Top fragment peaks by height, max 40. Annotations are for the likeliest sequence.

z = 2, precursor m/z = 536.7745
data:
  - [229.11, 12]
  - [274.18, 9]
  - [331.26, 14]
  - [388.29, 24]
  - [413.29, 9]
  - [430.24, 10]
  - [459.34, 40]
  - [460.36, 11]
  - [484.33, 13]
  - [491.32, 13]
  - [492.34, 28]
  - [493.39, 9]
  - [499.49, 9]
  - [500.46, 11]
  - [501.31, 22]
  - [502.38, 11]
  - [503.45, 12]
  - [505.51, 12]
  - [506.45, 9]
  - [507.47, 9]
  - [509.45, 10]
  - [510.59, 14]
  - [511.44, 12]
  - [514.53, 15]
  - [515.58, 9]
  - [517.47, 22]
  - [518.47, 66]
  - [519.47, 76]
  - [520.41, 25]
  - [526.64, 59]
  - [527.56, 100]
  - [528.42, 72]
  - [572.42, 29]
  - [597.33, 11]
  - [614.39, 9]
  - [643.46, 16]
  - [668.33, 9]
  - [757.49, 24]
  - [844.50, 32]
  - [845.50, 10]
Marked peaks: 274.18 y2+ +VR | 388.29 y3+ +N | 459.34 y4+ +A | 572.42 y5+ +L | 643.46 y6+ +A | 757.49 y7+ +N | 844.50 y8+ +S | 229.11 b2+ +NN | 430.24 b4+ +SN | 501.31 b5+ +A | 614.39 b6+ +L | 413.29 b4-NH3+ | 484.33 b5-NH3+ | 597.33 b6-NH3+ | 668.33 b7-NH3+ | 527.56 precursor-H2O++ | 460.36 y4+ isotope | 845.50 y8+ isotope
Suggested sequence: NNSNALANVR
Match probability: 99%
Explained intensity: 43% | Cleavages seen: 7 of 9 | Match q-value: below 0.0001 | Order not fixed by the main ion series: V9-R10

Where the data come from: Digested with trypsin. Run on LTQ Orbitrap Velos. MS2 resolution: low (0.5 m/z tolerance).